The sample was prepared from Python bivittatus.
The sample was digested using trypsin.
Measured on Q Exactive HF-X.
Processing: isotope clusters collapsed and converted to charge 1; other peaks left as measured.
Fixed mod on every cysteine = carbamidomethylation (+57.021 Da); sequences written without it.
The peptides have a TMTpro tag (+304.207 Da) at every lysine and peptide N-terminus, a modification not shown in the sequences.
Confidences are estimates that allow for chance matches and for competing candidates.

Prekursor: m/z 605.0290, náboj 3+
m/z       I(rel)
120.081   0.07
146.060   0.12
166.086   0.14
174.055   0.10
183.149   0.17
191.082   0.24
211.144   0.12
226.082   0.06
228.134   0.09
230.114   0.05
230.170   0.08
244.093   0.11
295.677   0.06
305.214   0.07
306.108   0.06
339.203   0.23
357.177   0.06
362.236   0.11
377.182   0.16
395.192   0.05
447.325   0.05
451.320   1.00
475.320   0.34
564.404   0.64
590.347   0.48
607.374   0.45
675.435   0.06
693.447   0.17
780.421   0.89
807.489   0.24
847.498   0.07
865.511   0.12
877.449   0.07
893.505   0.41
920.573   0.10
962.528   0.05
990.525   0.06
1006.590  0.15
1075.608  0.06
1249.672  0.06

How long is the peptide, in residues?
It has 10 residues.

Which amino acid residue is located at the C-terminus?
K (lysine).

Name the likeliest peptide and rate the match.
GIDW[Trp->Kynurenin]ILNEIK
Confidence: 90%

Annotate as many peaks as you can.
y1 at 451.320; y2 at 564.404; y3 at 693.447; y4 at 807.489; y5 at 920.573; b1 at 362.236; b2 at 475.320; b3 at 590.347; b4 at 780.421; b5 at 893.505; b6 at 1006.590; b8 at 1249.672; y3-H2O at 675.435; a2 at 447.325; a5 at 865.511; int(NE-H2O) at 226.082; int(LN) at 228.134; int(NE) at 244.093; int(DW[Trp->Kynurenin]) at 306.108; int(LNE) at 357.177; cleaved tag at 305.214

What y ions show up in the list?
y1, y2, y3, y4 and y5.